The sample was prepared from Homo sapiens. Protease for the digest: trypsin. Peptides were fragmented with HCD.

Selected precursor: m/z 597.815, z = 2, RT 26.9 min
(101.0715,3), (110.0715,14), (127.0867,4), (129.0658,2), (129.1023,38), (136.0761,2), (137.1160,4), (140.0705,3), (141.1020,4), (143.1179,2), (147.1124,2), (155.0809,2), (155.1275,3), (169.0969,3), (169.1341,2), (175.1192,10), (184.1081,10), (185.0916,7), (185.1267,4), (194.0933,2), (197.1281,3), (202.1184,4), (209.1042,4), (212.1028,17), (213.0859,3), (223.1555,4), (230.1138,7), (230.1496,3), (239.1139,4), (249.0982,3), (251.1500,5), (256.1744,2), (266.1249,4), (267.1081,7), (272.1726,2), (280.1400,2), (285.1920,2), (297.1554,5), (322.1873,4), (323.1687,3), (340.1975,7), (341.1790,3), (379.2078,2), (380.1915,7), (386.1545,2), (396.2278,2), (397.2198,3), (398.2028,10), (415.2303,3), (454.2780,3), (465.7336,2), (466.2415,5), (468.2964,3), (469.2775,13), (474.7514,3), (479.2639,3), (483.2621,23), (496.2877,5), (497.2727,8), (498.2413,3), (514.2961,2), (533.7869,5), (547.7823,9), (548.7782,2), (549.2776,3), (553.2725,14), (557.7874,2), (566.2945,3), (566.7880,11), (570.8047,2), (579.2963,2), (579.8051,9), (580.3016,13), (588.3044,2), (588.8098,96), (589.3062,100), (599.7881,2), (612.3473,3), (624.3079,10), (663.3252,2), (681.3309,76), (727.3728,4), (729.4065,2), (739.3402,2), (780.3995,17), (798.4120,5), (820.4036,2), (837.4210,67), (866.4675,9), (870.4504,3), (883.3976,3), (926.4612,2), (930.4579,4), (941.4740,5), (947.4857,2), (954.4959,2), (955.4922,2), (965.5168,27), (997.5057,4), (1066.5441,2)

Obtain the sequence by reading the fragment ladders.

The uncharged mass of the precursor at m/z 597.815 (2+) is 1193.615 Da.

Starting from water plus a proton (19.018), the y series reads from the C-terminus:
y1 175.1192: +156.1014 = R
y2 322.1873: +147.0681 = F
y4 466.2415: +144.0542 = possibly G + S
y5 553.2725: +87.0310 = S
y6 624.3079: +71.0354 = A
y7 681.3309: +57.0230 = G
y8 780.3995: +99.0686 = V
y9 837.4210: +57.0215 = G
y10 965.5168: +128.0958 = K
Gap between the last y ion and the whole peptide (MH+): 229.11 = possibly Q + T

b series from the N-terminal end, starting value H+ (1.007):
b2 230.1138: +229.1065 = possibly Q + T
b4 415.2303: +185.1165 = possibly G + K
b5 514.2961: +99.0658 = V

Putting the steps together: (229.1065 Da)KGVGAS(144.0542 Da)FR. This is not a full sequence.

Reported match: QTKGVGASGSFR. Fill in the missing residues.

229.1065 Da is QT, whose residues add up to 229.106.
144.0542 Da is GS, whose residues add up to 144.053.
The peptide's calculated mass is 1193.615 Da.

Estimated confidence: almost certain
Interpreted peaks:
- a1, 101.0715
- int(GA), 129.0658
- y1, 175.1192
- a2, 202.1184
- b2-H2O, 212.1028
- b2-NH3, 213.0859
- b2, 230.1138
- int(TK), 230.1496
- int(KGV), 285.1920
- y2, 322.1873
- b3-H2O, 340.1975
- b3-NH3, 341.1790
- b4-H2O, 397.2198
- b4-NH3, 398.2028
- b4, 415.2303
- y4, 466.2415
- y10-NH3++, 474.7514
- y10++, 483.2621
- b5-H2O, 496.2877
- b5-NH3, 497.2727
- b5, 514.2961
- y11++, 533.7869
- y5, 553.2725
- precursor-H2O++, 588.8098
- precursor-NH3++, 589.3062
- y6, 624.3079
- y7-H2O, 663.3252
- y7, 681.3309
- y8, 780.3995
- y9, 837.4210
- y10, 965.5168